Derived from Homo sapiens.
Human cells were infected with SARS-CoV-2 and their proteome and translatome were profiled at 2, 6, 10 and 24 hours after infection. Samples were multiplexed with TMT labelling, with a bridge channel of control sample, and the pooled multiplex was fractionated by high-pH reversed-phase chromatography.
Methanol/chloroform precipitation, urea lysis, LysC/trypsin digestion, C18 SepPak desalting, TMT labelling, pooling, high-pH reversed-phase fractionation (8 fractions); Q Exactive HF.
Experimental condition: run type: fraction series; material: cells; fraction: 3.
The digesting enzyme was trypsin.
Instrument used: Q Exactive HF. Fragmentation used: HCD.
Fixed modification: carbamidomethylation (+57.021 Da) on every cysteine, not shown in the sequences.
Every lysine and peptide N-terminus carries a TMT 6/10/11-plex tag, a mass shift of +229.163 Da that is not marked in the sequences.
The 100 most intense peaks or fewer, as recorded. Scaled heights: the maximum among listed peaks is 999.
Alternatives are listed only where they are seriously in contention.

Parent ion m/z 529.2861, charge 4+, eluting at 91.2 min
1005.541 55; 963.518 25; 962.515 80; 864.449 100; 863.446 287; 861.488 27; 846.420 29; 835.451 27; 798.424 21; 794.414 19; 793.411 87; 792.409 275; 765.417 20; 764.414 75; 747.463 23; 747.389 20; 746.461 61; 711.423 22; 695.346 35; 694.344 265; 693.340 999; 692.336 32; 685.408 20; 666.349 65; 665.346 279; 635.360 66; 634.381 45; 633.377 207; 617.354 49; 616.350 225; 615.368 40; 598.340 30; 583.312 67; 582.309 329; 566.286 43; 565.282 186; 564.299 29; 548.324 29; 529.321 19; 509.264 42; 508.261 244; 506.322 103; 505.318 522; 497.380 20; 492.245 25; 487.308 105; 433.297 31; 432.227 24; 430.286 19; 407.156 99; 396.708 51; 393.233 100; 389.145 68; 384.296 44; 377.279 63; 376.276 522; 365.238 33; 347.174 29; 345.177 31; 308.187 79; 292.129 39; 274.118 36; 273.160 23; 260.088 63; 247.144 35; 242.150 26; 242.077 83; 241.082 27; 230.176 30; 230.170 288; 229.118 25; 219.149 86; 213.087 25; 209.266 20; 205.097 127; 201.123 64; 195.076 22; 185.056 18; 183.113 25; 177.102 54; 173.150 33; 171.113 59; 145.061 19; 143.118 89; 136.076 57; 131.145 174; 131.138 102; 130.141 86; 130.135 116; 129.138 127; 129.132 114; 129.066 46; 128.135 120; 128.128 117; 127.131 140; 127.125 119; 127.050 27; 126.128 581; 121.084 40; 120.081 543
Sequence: YDGQVAVFGSDLQEK, firm, 99%
Elemental formula: C89[13C]8H150N20[15N]2O30; Mass error: +2.6 ppm; Cleavages seen: 13 of 14; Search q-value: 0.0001; Protein match: Ubiquitin-like modifier-activating enzyme 1 (UBA1, P22314); Residues: 451-465; Residues whose order the peaks leave open: G9-S10
Fragment annotation: 693.340: b4, 126.128: reporter, 120.081: Imm-F, 376.276: y1, 505.318: y2, 230.170: whole tag, 863.446: b6, 665.346: a4, 792.409: b5, 694.344: b4 iso1, 508.261: b2, 616.350: y3-NH3, 633.377: y3, 565.282: b3, 131.145: reporter, 127.131: reporter, 129.138: reporter, 205.097: internal FG, 128.135: reporter, 127.125: reporter, 128.128: reporter, 130.135: reporter, 129.132: reporter, 487.308: y2-H2O, 506.322: y2 iso1, 131.138: reporter, 864.449: b6 iso1, 393.233: b1, 407.156: internal FGSD, 143.118: internal VA-CO, 793.411: b5 iso1, 130.141: reporter, 219.149: internal VF-CO, 242.077: internal GSD-H2O, 962.515: b7, 308.187: y3-H2O++, 764.414: a5, 666.349: a4 iso1, 201.123: internal DL-CO, 377.279: y1 iso1, 260.088: internal GSD, 746.461: y4, 171.113: internal VA, 136.076: Imm-Y, 1005.541: y7, 177.102: internal FG-CO, 617.354: y3-NH3 iso1, 634.381: y3 iso1, 566.286: b3 iso1, 509.264: b2 iso1, 615.368: y3-H2O, 121.084: Imm-F iso1, 292.129: internal FGS, 274.118: internal FGS-H2O, 695.346: b4 iso2, 247.144: internal VF, 365.238: a1, 846.420: b6-NH3, 861.488: y5, 127.050: internal GS-H2O, 835.451: a6, 242.150: internal LQ, 963.518: b7 iso1, 229.118: internal DL, 747.463: y4 iso1, 765.417: a5 iso1, 794.414: b5 iso2, 145.061: internal GS